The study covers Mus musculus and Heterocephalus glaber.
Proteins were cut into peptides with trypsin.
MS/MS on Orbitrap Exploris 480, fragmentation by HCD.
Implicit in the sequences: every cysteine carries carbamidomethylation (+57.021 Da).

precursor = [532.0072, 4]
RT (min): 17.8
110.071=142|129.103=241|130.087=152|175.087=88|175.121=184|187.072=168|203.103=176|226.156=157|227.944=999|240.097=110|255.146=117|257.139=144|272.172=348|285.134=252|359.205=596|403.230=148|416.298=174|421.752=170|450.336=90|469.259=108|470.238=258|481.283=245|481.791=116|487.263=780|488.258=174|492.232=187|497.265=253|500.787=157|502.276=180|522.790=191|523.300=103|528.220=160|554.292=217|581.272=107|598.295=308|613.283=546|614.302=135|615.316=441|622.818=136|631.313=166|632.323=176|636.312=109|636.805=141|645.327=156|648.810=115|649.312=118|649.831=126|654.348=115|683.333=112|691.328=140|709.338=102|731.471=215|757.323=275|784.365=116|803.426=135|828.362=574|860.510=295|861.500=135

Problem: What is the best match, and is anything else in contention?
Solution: {"HFQDTQAPKGDVGEQQSPR": "99%"}

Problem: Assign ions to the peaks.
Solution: 110.071 is imm(H), 175.121 is y1, 187.072 is internal GE, 226.156 is internal PK, 255.146 is y2-17, 257.139 is a2, 272.172 is y2, 285.134 is b2, 359.205 is y3, 470.238 is y4-17, 487.263 is y4, 528.220 is b4, 554.292 is internal PKGDVG, 598.295 is y5-17, 613.283 is b11^2+, 614.302 is y17^3+, 615.316 is y5, 691.328 is b13^2+, 757.323 is b6, 784.365 is y7-17, 828.362 is b7

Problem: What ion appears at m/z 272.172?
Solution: Identity of m/z 272.172: y2 - the last 2 residues (PR), charge 1+.

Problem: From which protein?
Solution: Selenocysteine lyase (GW7_08774, G5BHH1, Heterocephalus glaber), residues 173 to 191; number of other genes with the same peptide: 1.

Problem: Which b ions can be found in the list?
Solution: b2, b4, b6, b7, b11 and b13.

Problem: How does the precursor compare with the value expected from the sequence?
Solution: The expected m/z is 532.0069, making the error +0.6 ppm.